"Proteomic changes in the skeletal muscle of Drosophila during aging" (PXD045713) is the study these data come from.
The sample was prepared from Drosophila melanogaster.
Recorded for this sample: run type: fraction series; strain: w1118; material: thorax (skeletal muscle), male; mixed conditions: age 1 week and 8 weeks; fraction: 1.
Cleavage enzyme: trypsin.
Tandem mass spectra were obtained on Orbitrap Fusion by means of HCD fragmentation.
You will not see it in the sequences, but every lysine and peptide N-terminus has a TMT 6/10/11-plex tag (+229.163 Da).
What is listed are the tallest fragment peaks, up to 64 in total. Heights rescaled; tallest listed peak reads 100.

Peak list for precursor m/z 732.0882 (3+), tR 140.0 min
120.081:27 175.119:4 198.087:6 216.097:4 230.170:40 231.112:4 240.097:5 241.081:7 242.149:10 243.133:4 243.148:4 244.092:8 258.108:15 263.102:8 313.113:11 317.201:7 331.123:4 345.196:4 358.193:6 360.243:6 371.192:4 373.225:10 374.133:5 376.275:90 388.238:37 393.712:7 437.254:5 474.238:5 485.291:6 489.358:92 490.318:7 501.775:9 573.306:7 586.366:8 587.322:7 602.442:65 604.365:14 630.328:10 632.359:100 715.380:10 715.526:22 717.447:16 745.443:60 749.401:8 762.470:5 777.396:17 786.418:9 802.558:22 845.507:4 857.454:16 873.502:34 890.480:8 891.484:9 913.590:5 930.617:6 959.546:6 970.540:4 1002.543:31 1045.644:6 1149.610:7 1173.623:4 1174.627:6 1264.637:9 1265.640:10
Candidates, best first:
* SAPFLQEFDQSLLLK - 0.99
Mods: only the fixed ones
Elemental formula: C97[13C]8H166N20[15N]2O28
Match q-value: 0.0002
From protein: cGMP-dependent protein kinase (Dmel\CG4839, Q9VL34)
Residues: 547-561
Organism: Drosophila melanogaster
Assignments:
120.08: Imm-F
198.09: int(QS-H2O)
216.10: int(QS)
230.17: cleaved tag
240.10: int(QE-H2O)
242.15: int(LQ)
244.09: int(DQ)
258.11: int(QE)
263.10: int(FD)
313.11: int(DQS-H2O)
317.20: b1
331.12: int(DQS)
360.24: a2
371.19: int(LQE)
376.28: y1
388.24: b2
485.29: b3
489.36: y2
602.44: y3
604.37: a4
632.36: b4
715.53: y4
717.45: a5
745.44: b5
802.56: y5
845.51: a6
873.50: b6
913.59: y6-NH3
930.62: y6
1002.54: b7
1045.64: y7
1149.61: b8
1264.64: b9
1265.64: b9 13C